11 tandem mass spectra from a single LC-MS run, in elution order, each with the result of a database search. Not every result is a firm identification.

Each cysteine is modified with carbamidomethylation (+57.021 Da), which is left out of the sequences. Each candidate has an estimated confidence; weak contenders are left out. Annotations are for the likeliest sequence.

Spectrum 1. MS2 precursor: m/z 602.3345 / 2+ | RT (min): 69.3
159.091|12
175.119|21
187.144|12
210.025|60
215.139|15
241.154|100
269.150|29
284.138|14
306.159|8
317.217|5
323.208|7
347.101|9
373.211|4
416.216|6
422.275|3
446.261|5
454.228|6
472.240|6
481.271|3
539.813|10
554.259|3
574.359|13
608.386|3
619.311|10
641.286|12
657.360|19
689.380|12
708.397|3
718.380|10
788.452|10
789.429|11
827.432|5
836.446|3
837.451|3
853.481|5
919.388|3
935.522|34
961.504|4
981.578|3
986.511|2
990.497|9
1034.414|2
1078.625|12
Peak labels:
| m/z | ion |
|---|---|
| 241.154 | a2 |
| 269.150 | b2 |
| 317.217 | y3 |
| 416.216 | b3 |
| 446.261 | y4 |
| 472.240 | internal-VDKE |
| 574.359 | y5 |
| 689.380 | y6 |
| 788.452 | y7 |
| 935.522 | y8 |
| 986.511 | b8 |
First choice: [Delta:H(2)C(2)]-EIFVDKEVAK
Estimated confidence: 0.85
Not ruled out: something else [0.15]
Error: -0.2 ppm
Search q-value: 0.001
Observed mass: 1202.654 Da

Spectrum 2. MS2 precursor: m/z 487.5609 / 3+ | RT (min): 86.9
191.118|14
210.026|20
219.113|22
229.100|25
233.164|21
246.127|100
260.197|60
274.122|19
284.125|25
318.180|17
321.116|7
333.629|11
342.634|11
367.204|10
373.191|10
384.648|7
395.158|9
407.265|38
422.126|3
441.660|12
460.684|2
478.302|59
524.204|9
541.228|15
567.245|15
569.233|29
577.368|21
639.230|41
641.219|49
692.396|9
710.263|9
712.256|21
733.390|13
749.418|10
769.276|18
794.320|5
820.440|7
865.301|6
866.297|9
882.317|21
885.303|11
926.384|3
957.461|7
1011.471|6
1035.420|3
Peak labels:
| m/z | ion |
|---|---|
| 191.118 | internal-AF-CO |
| 219.113 | internal-AF |
| 246.127 | a2 |
| 260.197 | y2 |
| 274.122 | b2 |
| 318.180 | internal-VAF |
| 373.191 | b3 |
| 407.265 | y3 |
| 478.302 | y4 |
| 577.368 | y5 |
| 641.219 | b5 |
| 692.396 | y6 |
| 712.256 | b6 |
| 749.418 | y7 |
| 769.276 | b7 |
| 866.297 | b8-H2O |
First choice: CLVEDAGDVAFIK + an aluminium ion in place of three protons (+23.958 Da) (site open)
Estimated confidence: 0.90
Observed mass: 1459.661 Da

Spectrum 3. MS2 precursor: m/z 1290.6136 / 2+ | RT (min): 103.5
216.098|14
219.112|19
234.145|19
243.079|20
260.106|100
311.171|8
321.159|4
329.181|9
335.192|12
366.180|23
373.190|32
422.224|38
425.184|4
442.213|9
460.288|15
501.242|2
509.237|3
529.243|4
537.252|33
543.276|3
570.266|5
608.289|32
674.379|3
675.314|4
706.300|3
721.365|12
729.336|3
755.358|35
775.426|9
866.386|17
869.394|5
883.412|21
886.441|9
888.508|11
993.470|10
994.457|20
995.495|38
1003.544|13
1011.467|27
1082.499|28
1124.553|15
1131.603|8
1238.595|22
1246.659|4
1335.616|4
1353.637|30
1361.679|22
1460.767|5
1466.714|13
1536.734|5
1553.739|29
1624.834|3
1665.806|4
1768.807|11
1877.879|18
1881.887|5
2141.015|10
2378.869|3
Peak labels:
| m/z | ion |
|---|---|
| 216.098 | internal-SQ |
| 219.112 | internal-FA |
| 234.145 | y2 |
| 311.171 | internal-QLS-H2O |
| 329.181 | internal-QLS |
| 335.192 | y3 |
| 422.224 | y4 |
| 537.252 | y5 |
| 608.289 | y6 |
| 755.358 | y7 |
| 866.386 | y8-NH3 |
| 883.412 | y8 |
| 993.470 | y9-H2O |
| 994.457 | y9-NH3 |
| 1011.467 | y9 |
| 1124.553 | y10 |
| 1238.595 | y11 |
| 1335.616 | y12-H2O |
| 1353.637 | y12 |
| 1466.714 | y13 |
| 1536.734 | y14-NH3 |
| 1553.739 | y14 |
| 1768.807 | y16 |
| 1881.887 | y17 |
First choice: EYKM[Oxidation]QLSQSLDNLQQFADSTSK with an M+3 precursor
Estimated confidence: 0.98
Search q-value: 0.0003
Observed mass: 2579.213 Da (M+3 peak)

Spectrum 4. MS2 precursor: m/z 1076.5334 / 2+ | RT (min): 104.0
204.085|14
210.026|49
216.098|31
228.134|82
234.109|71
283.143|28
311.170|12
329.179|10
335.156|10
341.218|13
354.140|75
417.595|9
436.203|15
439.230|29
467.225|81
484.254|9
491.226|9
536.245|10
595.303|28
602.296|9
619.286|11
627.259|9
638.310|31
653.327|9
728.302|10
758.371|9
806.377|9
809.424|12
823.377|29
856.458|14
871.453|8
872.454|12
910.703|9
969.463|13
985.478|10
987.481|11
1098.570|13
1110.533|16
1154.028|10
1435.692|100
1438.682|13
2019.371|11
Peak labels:
| m/z | ion |
|---|---|
| 216.098 | y2-H2O |
| 228.134 | b2 |
| 234.109 | y2 |
| 311.170 | internal-QLS-H2O |
| 329.179 | internal-QLS |
| 335.156 | y3 |
| 341.218 | b3 |
| 436.203 | y4 |
| 484.254 | internal-NLQQ |
| 491.226 | internal-QQYA |
| 871.453 | b8 |
| 1098.570 | b10 |
First choice: VQLSQSLDNLQQYAQTTSQ
Estimated confidence: 0.90
Error: +3.6 ppm
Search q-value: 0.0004
Observed mass: 2151.052 Da

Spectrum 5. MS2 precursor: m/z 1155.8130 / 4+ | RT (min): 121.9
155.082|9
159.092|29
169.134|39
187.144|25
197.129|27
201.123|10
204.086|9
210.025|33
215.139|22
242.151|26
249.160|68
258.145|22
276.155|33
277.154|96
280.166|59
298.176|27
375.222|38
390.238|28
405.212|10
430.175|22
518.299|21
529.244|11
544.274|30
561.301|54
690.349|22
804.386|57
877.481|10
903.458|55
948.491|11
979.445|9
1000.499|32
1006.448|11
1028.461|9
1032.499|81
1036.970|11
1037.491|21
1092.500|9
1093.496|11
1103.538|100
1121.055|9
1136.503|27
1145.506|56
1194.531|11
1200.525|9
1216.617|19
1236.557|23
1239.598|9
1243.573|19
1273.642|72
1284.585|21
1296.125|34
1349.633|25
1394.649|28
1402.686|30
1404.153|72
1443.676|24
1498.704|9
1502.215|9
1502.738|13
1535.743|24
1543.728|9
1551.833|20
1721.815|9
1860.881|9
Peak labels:
| m/z | ion |
|---|---|
| 155.082 | internal-PG |
| 159.092 | imm. W |
| 169.134 | internal-PV-CO |
| 187.144 | internal-TL-CO |
| 197.129 | internal-PV |
| 201.123 | internal-VT |
| 215.139 | internal-TL |
| 242.151 | internal-LQ |
| 249.160 | a2 |
| 258.145 | y2-H2O |
| 276.155 | y2 |
| 277.154 | b2 |
| 280.166 | internal-PVT-H2O |
| 298.176 | internal-PVT |
| 375.222 | y3 |
| 390.238 | b3 |
| 405.212 | internal-YLQ |
| 430.175 | internal-NEW |
| 518.299 | b4 |
| 529.244 | internal-VNEW |
| 544.274 | y4-NH3 |
| 561.301 | y4 |
| 690.349 | y5 |
| 804.386 | y6 |
| 903.458 | y7 |
| 948.491 | b8 |
| 1032.499 | y8 |
| 1103.538 | y9 |
| 1121.055 | b19 2+ |
| 1216.617 | y10 |
| 1273.642 | y11 |
| 1394.649 | b24-H2O 2+ |
| 1402.686 | y12 |
| 1443.676 | b25-NH3 2+ |
| 1543.728 | b27-NH3 2+ |
First choice: LYLQPGFEPKPEFVHQSQDAYDSEPVTLEGLAEVNEWVEK with an M+2 precursor
Estimated confidence: 0.65
Not ruled out: LYLQPGFEPKPEFVHQSQ[Deamidated]DAYDSEPVTLEGLAEVNEWVEK with an M+1 precursor [0.10]; LYLQPGFEPKPEFVHQ[Deamidated]SQDAYDSEPVTLEGLAEVNEWVEK with an M+1 precursor [0.10]
A deamidated peptide is hard to tell from a heavier isotope of the unmodified one.
Observed mass: 4619.223 Da (M+2 peak)

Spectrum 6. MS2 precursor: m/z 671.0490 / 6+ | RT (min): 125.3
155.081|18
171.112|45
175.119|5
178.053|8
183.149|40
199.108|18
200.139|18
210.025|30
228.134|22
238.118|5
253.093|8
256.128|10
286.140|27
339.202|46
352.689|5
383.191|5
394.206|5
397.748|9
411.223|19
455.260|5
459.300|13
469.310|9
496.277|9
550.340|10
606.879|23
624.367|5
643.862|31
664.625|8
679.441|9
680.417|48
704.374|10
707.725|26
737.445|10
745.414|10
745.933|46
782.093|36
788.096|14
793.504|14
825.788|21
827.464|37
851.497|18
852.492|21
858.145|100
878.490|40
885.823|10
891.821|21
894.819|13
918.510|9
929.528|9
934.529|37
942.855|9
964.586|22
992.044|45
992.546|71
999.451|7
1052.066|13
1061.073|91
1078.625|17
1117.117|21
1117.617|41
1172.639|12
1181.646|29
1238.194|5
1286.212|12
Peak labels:
| m/z | ion |
|---|---|
| 397.748 | y7 2+ |
| 496.277 | b5 |
| 851.497 | y8 |
| 934.529 | y9-H2O |
First choice: EAPVVELDLTVRN[Deamidated]GVMIRAGEPLILPALVTGKPPPDIK with an M+2 precursor
Estimated confidence: 0.20
Not ruled out: EAPVVELDLTVRNGVMIRAGEPLILPALVTGKPPPDIK with an M+3 precursor [0.05]; something else [0.75]
A deamidated peptide is hard to tell from a heavier isotope of the unmodified one.
Observed mass: 4020.250 Da (M+2 peak)

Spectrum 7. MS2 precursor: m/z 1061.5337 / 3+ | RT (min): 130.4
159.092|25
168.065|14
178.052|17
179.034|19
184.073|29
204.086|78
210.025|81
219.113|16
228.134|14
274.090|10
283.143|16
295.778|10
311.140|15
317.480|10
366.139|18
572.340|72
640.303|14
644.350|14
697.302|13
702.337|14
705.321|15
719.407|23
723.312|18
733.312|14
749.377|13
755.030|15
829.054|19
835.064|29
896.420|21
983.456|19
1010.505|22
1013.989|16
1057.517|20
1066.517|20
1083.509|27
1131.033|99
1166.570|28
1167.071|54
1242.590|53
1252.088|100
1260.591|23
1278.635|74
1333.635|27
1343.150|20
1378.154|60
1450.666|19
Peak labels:
| m/z | ion |
|---|---|
| 159.092 | imm. W |
| 219.113 | b2 |
| 644.350 | b6 |
| 896.420 | b8 |
| 1057.517 | b19-H2O 2+ |
| 1066.517 | b19 2+ |
| 1131.033 | b20 2+ |
| 1166.570 | b21 2+ |
| 1167.071 | b21 2+ isotope |
| 1252.088 | b23-NH3 2+ |
| 1260.591 | b23 2+ |
| 1278.635 | b11 |
| 1333.635 | b24-NH3 2+ |
First choice: FASPQLDHWPVPGGHQYTLEATSYALLAL
Estimated confidence: 0.85
Not ruled out: something else [0.15]
Error: -2.5 ppm
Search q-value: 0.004
Observed mass: 3181.579 Da

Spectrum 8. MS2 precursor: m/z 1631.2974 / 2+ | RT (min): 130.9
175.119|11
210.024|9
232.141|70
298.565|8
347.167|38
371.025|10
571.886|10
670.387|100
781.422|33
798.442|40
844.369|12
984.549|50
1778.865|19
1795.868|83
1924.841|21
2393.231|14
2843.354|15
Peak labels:
| m/z | ion |
|---|---|
| 175.119 | y1 |
| 232.141 | y2 |
| 347.167 | y3 |
| 670.387 | y6 |
| 781.422 | y7-NH3 |
| 798.442 | y7 |
| 844.369 | b9-H2O |
| 984.549 | y9 |
| 1778.865 | y16-NH3 |
| 1795.868 | y16 |
First choice: DVTSDSGSIFVSGLTPGTEYTYSVQPIIN[Deamidated]GR
Estimated confidence: 0.60
Not ruled out: something else [0.40]
Observed mass: 3260.580 Da

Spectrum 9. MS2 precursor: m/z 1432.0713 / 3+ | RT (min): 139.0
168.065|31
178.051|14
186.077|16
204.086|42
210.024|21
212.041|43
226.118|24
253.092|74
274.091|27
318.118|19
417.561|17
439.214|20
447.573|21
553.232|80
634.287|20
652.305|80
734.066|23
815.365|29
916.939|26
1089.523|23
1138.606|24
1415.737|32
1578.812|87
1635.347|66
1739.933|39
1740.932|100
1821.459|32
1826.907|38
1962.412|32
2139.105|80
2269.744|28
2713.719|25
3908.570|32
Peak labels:
| m/z | ion |
|---|---|
| 253.092 | b2 |
| 553.232 | b5 |
| 634.287 | b6-H2O |
| 652.305 | b6 |
| 815.365 | b7 |
| 1138.606 | b10 |
| 1739.933 | y32 2+ |
| 1821.459 | y33 2+ |
| 1826.907 | y16 |
| 2139.105 | y19 |
First choice: DHTQAVYPLLPGGFATLEMLPSKPGLWQLESEVGLSQQR with an M+1 precursor
Estimated confidence: 0.60
Not ruled out: something else [0.40]
Observed mass: 4293.192 Da (M+1 peak)

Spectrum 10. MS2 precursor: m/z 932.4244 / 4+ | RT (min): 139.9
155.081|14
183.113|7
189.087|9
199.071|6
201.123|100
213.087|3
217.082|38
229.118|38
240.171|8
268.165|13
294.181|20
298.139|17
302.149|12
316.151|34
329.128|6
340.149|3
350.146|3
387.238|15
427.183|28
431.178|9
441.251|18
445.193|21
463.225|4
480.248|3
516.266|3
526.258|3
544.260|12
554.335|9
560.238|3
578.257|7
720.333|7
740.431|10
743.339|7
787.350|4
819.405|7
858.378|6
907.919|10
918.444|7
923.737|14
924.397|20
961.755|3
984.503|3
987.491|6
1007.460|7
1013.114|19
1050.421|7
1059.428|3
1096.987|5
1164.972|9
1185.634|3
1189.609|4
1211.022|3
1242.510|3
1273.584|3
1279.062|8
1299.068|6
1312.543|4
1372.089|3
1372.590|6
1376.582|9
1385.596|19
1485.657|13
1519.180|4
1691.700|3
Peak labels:
| m/z | ion |
|---|---|
| 155.081 | internal-PG |
| 189.087 | internal-SE-CO |
| 199.071 | internal-SE-H2O |
| 201.123 | a2 |
| 213.087 | internal-PD |
| 217.082 | internal-SE |
| 229.118 | b2 |
| 268.165 | internal-PGI |
| 294.181 | y2 |
| 298.139 | b3-H2O |
| 302.149 | internal-FPG |
| 316.151 | b3 |
| 329.128 | internal-CPA |
| 350.146 | internal-PDH |
| 427.183 | b4-H2O |
| 431.178 | internal-EDSV |
| 441.251 | y3 |
| 445.193 | b4 |
| 480.248 | internal-PGIPD |
| 516.266 | a5 |
| 544.260 | b5 |
| 554.335 | y4 |
| 740.431 | y6 |
| 743.339 | y12 2+ |
| 787.350 | b14 2+ |
| 907.919 | b17 2+ |
| 923.737 | y24 3+ |
| 984.503 | y8 |
| 1273.584 | y10 |
| 1279.062 | y22 2+ |
| 1372.089 | b25 2+ |
| 1372.590 | b25 2+ isotope |
| 1376.582 | y24-NH3 2+ |
| 1485.657 | y12 |
First choice: DISEVFPGIPDHLDAAVVCPAPDCEEDSVIFFK with a potassium ion in place of a proton (+37.956 Da); the site is not settled
Estimated confidence: 0.90
Observed mass: 3725.668 Da

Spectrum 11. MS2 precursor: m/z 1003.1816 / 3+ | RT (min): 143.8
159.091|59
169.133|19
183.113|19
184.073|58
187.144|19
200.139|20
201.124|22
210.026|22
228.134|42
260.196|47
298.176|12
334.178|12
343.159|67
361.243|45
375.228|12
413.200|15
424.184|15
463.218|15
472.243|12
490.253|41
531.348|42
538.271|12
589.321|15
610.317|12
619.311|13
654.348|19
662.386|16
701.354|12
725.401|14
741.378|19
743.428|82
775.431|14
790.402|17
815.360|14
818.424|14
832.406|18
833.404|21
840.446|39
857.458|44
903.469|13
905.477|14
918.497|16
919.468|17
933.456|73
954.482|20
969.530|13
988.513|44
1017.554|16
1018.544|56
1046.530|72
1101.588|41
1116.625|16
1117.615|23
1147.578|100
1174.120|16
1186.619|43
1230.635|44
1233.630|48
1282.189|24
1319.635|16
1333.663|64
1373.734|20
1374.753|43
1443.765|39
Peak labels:
| m/z | ion |
|---|---|
| 159.091 | imm. W |
| 201.124 | a2 |
| 260.196 | y2 |
| 343.159 | b3 |
| 375.228 | y3 |
| 472.243 | y4-H2O |
| 490.253 | y4 |
| 589.321 | y5 |
| 832.406 | y7 |
| 833.404 | y7 isotope |
| 933.456 | y8 |
| 1046.530 | y9 |
| 1147.578 | y10 |
| 1233.630 | b11 |
| 1333.663 | y11 |
First choice: LDNVTGYNDKLVLEVWTLTNEVDDLK with an M+1 precursor
Estimated confidence: 0.90
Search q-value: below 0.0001
Observed mass: 3006.523 Da (M+1 peak)

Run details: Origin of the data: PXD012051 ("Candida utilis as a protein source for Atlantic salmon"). The sample is from Salmo salar. Conditions of this sample: material: blood plasma. The proteins underwent trypsin digestion. Recorded on Q Exactive.